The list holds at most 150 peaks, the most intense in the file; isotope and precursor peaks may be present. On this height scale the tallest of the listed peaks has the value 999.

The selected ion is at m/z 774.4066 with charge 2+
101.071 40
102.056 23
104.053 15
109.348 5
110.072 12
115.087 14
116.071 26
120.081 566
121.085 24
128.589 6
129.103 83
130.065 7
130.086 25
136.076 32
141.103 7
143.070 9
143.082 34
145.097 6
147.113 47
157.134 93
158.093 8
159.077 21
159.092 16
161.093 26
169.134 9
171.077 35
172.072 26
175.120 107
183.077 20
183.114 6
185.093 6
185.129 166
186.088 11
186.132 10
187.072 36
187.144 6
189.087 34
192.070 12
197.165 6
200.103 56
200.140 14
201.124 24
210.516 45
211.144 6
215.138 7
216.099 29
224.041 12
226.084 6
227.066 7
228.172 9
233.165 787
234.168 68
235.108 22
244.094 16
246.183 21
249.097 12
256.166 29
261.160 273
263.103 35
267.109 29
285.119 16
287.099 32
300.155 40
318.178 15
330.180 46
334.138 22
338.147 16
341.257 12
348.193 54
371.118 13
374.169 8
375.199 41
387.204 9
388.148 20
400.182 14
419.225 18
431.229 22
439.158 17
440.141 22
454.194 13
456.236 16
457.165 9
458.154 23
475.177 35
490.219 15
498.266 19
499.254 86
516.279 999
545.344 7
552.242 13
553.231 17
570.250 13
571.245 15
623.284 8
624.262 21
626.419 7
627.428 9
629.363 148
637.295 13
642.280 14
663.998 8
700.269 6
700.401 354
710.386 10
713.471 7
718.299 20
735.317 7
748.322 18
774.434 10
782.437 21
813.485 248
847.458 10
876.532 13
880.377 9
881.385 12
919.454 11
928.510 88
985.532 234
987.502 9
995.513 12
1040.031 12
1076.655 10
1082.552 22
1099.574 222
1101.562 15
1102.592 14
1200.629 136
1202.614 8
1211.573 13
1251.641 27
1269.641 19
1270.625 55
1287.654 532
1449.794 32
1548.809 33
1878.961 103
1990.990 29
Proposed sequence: FISTNGDIAIPTE[Methyl]R
Match probability: 90%
Could also be: -
PTMs: methylation on E13 | Formula: C68H110N18O23 | Monoisotopic mass: 1546.7991 Da | Explained intensity: 77% | Cleavages seen: 12 of 13 | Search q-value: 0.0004 | From protein: 5'-nucleotidase YutF (yutF, O32125) | Species: Bacillus subtilis | Precursor neutral mass: 1546.799 Da
What each peak is: {"120.081": "imm F", "121.085": "imm F isotope", "157.134": "internal IA-CO", "158.093": "y1-NH3", "161.093": "internal ST-CO", "171.077": "internal ST-H2O", "172.072": "internal NG", "175.120": "y1", "183.114": "internal IS-H2O", "185.129": "internal IA", "186.132": "internal IA isotope", "189.087": "internal ST", "201.124": "internal IS", "211.144": "internal IP", "216.099": "internal TN", "233.165": "a2", "234.168": "a2 isotope", "261.160": "b2", "287.099": "internal NGD", "300.155": "internal DIA", "318.178": "y2", "330.180": "b3-H2O", "348.193": "b3", "388.148": "internal TNGD", "400.182": "internal NGDI", "419.225": "y3", "431.229": "b4-H2O", "498.266": "y4-H2O", "499.254": "y4-NH3", "516.279": "y4", "629.363": "y5", "700.401": "y6", "718.299": "b7-NH3", "813.485": "y7", "919.454": "b9", "928.510": "y8", "985.532": "y9", "1082.552": "y10-NH3", "1099.574": "y10", "1200.629": "y11", "1269.641": "y12-H2O", "1270.625": "y12-NH3", "1287.654": "y12"}

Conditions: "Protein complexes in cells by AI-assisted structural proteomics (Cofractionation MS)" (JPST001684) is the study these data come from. Derived from Bacillus subtilis subsp. subtilis str. 168. Recorded for this sample: strain: 168. Peptides were produced with trypsin as the protease. The instrument in this experiment was Q Exactive.